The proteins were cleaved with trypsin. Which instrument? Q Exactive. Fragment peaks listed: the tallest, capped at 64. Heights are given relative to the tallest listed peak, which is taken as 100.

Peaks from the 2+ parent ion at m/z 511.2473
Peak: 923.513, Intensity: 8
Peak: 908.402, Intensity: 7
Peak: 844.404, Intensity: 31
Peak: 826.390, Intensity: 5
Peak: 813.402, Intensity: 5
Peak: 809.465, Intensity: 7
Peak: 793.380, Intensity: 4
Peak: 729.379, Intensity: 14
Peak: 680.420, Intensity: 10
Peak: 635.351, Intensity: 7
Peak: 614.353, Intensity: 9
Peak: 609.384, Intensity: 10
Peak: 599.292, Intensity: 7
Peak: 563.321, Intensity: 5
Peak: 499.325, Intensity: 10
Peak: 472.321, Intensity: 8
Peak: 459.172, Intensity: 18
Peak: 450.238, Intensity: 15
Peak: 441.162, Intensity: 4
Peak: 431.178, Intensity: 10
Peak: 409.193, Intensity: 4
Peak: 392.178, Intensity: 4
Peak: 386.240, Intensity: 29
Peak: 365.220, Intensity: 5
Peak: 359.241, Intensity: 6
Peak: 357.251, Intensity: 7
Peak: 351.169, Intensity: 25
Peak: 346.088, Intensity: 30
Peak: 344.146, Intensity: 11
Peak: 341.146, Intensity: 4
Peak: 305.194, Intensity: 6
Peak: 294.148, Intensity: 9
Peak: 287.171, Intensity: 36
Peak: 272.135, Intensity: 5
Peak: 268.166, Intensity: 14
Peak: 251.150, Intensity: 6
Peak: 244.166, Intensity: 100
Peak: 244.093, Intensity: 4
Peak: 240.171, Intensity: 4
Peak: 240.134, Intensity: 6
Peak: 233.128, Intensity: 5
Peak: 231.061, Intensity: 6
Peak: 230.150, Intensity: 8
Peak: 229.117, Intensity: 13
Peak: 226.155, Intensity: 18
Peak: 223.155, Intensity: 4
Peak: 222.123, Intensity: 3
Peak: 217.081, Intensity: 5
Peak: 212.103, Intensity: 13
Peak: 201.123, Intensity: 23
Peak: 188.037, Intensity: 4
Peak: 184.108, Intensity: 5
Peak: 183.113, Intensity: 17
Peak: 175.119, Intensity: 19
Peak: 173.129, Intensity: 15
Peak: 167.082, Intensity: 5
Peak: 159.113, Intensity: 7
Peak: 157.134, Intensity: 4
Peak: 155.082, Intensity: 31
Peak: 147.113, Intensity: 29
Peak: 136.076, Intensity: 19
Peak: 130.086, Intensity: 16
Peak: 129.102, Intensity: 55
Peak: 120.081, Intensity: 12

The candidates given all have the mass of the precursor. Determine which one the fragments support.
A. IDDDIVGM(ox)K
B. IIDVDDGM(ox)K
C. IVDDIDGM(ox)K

A
b and y ions with a match: 10 for A, 4 for B and 4 for C.

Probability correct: 99%
Assigned peaks:
| m/z | ion |
|---|---|
| 147.113 | y1 |
| 294.148 | y2 |
| 351.169 | y3 |
| 450.238 | y4 |
| 563.321 | y5 |
| 793.380 | y7 |
| 908.402 | y8 |
| 229.117 | b2 |
| 344.146 | b3 |
| 459.172 | b4 |
| 129.102 | y1-H2O |
| 130.086 | y1-NH3 |
| 230.150 | y2-CH4SO |
| 287.171 | y3-CH4SO |
| 386.240 | y4-CH4SO |
| 499.325 | y5-CH4SO |
| 614.353 | y6-CH4SO |
| 729.379 | y7-CH4SO |
| 844.404 | y8-CH4SO |
| 441.162 | b4-H2O |
| 201.123 | a2 |
| 431.178 | a4 |
| 346.088 | internal-DDD |